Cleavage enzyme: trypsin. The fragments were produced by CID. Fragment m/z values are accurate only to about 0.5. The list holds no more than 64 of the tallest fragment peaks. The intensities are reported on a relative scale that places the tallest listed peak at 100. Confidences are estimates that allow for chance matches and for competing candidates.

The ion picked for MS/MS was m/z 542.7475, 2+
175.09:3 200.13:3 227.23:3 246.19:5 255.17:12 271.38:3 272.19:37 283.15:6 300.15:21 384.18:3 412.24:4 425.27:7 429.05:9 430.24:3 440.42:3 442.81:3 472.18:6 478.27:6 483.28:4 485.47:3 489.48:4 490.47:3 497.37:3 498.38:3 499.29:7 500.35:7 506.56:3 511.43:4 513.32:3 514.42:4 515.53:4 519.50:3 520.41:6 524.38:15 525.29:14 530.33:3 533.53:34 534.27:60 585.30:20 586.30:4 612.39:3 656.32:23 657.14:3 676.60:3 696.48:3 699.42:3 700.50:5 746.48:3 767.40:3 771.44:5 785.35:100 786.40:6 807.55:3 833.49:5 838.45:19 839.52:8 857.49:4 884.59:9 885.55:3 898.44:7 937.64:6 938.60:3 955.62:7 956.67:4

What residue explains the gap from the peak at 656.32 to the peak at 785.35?
They sit 129.03 apart, and that matches glutamate (E) (residue mass 129.04).

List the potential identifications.
WIEAC(+57.02)SYR (99%)

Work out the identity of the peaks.
175.09	y1 +R
425.27	y3 +SY
585.30	y4 +C(+57.02)
656.32	y5 +A
785.35	y6 +E
898.44	y7 +I
300.15	b2 +WI
429.05	b3 +E
767.40	y6-H2O
272.19	a2
533.53	parent-H2O 2+
430.24	b3 13C
586.30	y4 13C
657.14	y5 13C
786.40	y6 13C

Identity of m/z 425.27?
The ion y3 accounts for m/z 425.27: the last 3 residues (SYR), charge 1+.